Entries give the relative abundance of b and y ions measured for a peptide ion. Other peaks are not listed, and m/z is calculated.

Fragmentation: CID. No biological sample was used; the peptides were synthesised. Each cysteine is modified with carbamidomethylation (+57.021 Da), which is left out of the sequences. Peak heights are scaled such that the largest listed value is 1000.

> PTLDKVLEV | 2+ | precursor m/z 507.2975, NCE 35
Peak: 199.108 / 263 = b2
Peak: 247.129 / 102 = y2
Peak: 294.192 / 132 = y5++
Peak: 312.192 / 42 = b3
Peak: 360.213 / 99 = y3
Peak: 384.237 / 53 = b7++
Peak: 408.247 / 3 = y7++
Peak: 427.219 / 220 = b4
Peak: 448.758 / 1000 = b8++
Peak: 459.281 / 58 = y4
Peak: 555.314 / 129 = b5
Peak: 587.376 / 114 = y5
Peak: 654.382 / 244 = b6
Peak: 702.403 / 361 = y6
Peak: 767.466 / 610 = b7
Peak: 815.487 / 987 = y7
Peak: 896.509 / 321 = b8
Peak: 916.535 / 332 = y8

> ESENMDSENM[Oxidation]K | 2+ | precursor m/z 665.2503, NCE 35
Peak: 217.082 / 10 = b2
Peak: 294.148 / 85 = y2
Peak: 346.124 / 33 = b3
Peak: 408.191 / 286 = y3
Peak: 460.167 / 38 = b4
Peak: 492.692 / 157 = y8++
Peak: 537.234 / 230 = y4
Peak: 557.213 / 232 = y9++
Peak: 591.208 / 148 = b5
Peak: 600.729 / 262 = y10++
Peak: 624.266 / 818 = y5
Peak: 706.235 / 96 = b6
Peak: 739.293 / 1000 = y6
Peak: 793.267 / 36 = b7
Peak: 870.333 / 477 = y7
Peak: 922.309 / 81 = b8
Peak: 984.376 / 264 = y8
Peak: 1036.352 / 23 = b9
Peak: 1113.419 / 61 = y9
Peak: 1183.388 / 83 = b10
Peak: 1200.451 / 6 = y10

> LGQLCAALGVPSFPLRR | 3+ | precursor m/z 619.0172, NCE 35
Peak: 175.119 / 1 = y1
Peak: 271.182 / 17 = y4++
Peak: 299.171 / 119 = b3
Peak: 331.220 / 3 = y2
Peak: 388.232 / 3 = y6++
Peak: 412.255 / 63 = b4
Peak: 436.759 / 145 = y7++
Peak: 444.304 / 3 = y3
Peak: 486.293 / 43 = y8++
Peak: 514.804 / 309 = y9++
Peak: 541.357 / 10 = y4
Peak: 571.346 / 182 = y10++
Peak: 572.286 / 61 = b5
Peak: 606.864 / 242 = y11++
Peak: 642.383 / 229 = y12++
Peak: 643.323 / 192 = b6
Peak: 688.425 / 1 = y5
Peak: 714.360 / 41 = b7
Peak: 722.398 / 1000 = y13++
Peak: 775.457 / 2 = y6
Peak: 778.940 / 770 = y14++
Peak: 827.444 / 101 = b8
Peak: 840.966 / 7 = b16++
Peak: 842.969 / 144 = y15++
Peak: 871.480 / 291 = y16++
Peak: 872.510 / 60 = y7
Peak: 884.466 / 11 = b9
Peak: 983.534 / 17 = b10
Peak: 1141.684 / 1 = y10